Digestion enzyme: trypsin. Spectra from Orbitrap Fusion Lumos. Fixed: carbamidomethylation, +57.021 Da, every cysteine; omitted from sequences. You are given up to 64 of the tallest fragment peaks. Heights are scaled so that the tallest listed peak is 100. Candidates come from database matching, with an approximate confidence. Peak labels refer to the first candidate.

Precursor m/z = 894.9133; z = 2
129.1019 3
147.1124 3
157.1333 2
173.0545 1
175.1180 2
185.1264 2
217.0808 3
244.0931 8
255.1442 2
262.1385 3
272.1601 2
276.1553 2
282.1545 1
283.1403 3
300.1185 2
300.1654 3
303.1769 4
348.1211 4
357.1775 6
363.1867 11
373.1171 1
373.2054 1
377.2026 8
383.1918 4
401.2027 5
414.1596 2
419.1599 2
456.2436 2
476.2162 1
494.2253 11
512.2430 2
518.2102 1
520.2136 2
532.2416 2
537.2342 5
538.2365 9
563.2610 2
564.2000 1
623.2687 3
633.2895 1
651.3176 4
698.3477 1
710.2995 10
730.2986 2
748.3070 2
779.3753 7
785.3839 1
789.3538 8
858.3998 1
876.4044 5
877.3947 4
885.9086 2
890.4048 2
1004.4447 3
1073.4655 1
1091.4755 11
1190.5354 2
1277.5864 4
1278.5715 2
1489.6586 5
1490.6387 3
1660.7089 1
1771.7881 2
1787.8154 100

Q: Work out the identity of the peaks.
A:
175.1180,y1 +R
303.1769,y2 +Q
563.2610,y4 +ME
789.3538,y6 +PE
890.4048,y7 +T
1004.4447,y8 +N
1091.4755,y9 +S
1190.5354,y10 +V
1277.5864,y11 +S
1489.6586,y13 +PD
1660.7089,y15 +GN
300.1654,b3 +KGN
512.2430,b5 +PD
698.3477,b7 +SV
785.3839,b8 +S
1073.4655,y9-H2O
537.2342,y9-H2O++
282.1545,b3-H2O
283.1403,b3-NH3
885.9086,prec-H2O++

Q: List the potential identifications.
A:
  KGNPDSVSNTPEMEQR (almost certain)

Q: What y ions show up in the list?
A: y1, y2, y4, y6, y7, y8, y9, y10, y11, y13 and y15.

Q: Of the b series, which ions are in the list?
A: b3, b5, b7 and b8.